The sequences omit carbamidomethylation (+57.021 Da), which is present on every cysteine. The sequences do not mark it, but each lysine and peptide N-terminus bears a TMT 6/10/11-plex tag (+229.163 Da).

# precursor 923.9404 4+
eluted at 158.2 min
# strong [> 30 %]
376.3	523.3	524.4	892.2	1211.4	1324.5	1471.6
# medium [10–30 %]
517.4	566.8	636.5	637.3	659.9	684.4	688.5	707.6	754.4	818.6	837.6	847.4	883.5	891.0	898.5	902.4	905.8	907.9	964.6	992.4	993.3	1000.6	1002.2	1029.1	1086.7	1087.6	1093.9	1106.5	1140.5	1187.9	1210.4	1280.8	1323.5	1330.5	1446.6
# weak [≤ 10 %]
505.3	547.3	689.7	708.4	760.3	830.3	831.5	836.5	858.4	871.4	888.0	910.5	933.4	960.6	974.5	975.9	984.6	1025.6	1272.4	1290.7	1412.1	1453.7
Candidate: AFVHWYVGEGMEEGEFSEAREDM[Oxidation]AALEK with an M+1 precursor
Match probability: 75%
Not ruled out: none close
Observed mass: 3691.732 Da (M+1 peak)
Fragment matches: [(376.3, "y1"), (505.3, "y2"), (517.4, "b6^2"), (547.3, "b3"), (566.8, "b7^2"), (659.9, "b9^2"), (684.4, "b4"), (688.5, "b10^2"), (818.6, "b12^2"), (871.4, "y13^2"), (891.0, "b21^3"), (902.4, "b14-18^2"), (964.6, "y15^2"), (975.9, "b15^2"), (1025.6, "b25^3"), (1029.1, "y16^2"), (1093.9, "y17^2"), (1187.9, "y19^2"), (1280.8, "y21^2"), (1290.7, "y9-17 or a9"), (1330.5, "y22^2"), (1412.1, "y23^2")]

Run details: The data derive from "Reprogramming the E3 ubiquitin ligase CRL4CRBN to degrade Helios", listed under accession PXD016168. The sample is from Homo sapiens. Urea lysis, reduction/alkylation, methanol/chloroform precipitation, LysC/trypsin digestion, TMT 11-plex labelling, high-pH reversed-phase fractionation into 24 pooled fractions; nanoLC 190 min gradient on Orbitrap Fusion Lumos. The sample was digested using trypsin. Spectra were acquired by CID fragmentation; the instrument was Orbitrap Fusion Lumos. Fragment tolerance: 0.5 m/z.